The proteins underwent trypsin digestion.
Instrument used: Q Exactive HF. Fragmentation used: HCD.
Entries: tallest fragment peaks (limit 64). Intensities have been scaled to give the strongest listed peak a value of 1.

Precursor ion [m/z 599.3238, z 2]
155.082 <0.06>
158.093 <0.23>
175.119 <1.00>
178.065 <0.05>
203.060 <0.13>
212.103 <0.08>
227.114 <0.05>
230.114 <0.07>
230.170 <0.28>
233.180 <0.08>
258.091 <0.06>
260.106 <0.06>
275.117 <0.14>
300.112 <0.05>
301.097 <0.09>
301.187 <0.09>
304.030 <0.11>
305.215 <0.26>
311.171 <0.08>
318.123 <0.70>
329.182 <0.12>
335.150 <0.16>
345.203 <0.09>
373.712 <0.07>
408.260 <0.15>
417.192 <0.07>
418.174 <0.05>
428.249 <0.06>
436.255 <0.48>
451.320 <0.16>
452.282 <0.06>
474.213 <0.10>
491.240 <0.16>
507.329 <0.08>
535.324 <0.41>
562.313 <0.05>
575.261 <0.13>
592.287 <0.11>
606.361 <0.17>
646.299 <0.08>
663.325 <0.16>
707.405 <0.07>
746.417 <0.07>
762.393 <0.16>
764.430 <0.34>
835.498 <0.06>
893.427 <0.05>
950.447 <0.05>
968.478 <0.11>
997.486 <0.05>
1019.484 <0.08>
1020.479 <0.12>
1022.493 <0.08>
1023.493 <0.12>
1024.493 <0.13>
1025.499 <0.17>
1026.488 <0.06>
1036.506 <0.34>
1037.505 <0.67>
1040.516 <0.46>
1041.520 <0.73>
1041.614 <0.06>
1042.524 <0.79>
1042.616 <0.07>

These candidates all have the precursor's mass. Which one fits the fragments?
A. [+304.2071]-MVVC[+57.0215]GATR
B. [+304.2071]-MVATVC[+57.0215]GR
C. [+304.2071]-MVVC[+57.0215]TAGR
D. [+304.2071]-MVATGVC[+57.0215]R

Best fit: D
Totals of matched b and y ions: 5 for A, 9 for B, 5 for C and 11 for D.

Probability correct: 0.99
Assigned peaks: y1 = 175.119 | y2 = 335.150 | y4 = 491.240 | y5 = 592.287 | y6 = 663.325 | y7 = 762.393 | b1 = 436.255 | b2 = 535.324 | b3 = 606.361 | b4 = 707.405 | b5 = 764.430 | y1-NH3 = 158.093 | y2-NH3 = 318.123 | y3-NH3 = 417.192 | y4-NH3 = 474.213 | y5-NH3 = 575.261 | y6-NH3 = 646.299 | b5-H2O = 746.417 | a1 = 408.260 | a2 = 507.329 | internal ATG-H2O = 212.103 | internal ATG = 230.114 | internal VC[+57.0215] = 260.106 | internal VATG = 329.182 | internal TGVC[+57.0215] = 418.174 | cleaved tag = 305.215